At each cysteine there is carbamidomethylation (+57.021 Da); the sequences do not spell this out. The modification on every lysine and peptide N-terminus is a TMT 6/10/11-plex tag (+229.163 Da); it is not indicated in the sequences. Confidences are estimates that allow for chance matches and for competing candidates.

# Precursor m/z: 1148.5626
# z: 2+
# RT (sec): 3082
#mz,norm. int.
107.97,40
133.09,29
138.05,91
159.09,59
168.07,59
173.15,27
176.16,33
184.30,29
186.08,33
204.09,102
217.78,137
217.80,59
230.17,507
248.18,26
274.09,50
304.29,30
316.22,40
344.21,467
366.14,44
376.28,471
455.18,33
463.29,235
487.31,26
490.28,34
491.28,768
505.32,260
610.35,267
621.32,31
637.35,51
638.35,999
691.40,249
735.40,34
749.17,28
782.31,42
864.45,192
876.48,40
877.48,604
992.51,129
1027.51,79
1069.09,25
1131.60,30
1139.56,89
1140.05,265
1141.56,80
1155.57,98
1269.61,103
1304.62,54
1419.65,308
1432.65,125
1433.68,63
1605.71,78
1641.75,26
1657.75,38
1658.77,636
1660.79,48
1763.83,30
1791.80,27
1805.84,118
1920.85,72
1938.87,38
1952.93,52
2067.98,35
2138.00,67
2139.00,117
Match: NFFPEYNYDWWEK, 0.99
Molecular formula: C107[13C]8H148N20[15N]2O28 | Explained intensity: 82% | Bond coverage: 12 of 12 | Source protein: Secretogranin-1 (Chgb, O35314) | Organism: Rattus norvegicus | Observed mass: 2295.111 Da
Marked peaks: 159.09: imm(W); 230.17: whole tag; 316.22: a1; 344.21: b1; 376.28: y1; 463.29: a2; 487.31: y2-H2O; 491.28: b2; 505.32: y2; 610.35: a3; 621.32: b3-NH3; 638.35: b3; 691.40: y3; 735.40: b4; 782.31: int(PEYNYD); 864.45: b5; 877.48: y4; 992.51: y5; 1027.51: b6; 1139.56: p-H2O++; 1140.05: p-NH3++; 1141.56: b7; 1155.57: y6; 1269.61: y7; 1304.62: b8; 1419.65: b9; 1605.71: b10; 1641.75: y10-NH3; 1658.77: y10; 1791.80: b11; 1805.84: y11; 1920.85: b12; 1952.93: y12

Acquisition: Sample source (organism): Rattus norvegicus. The sample: material: adenohypophysis; multiplexed conditions: negative control and GnRH (gonadorelin) treated. Digestion: trypsin. The peptide ions were fragmented by HCD; the mass spectrometer was Q Exactive HF.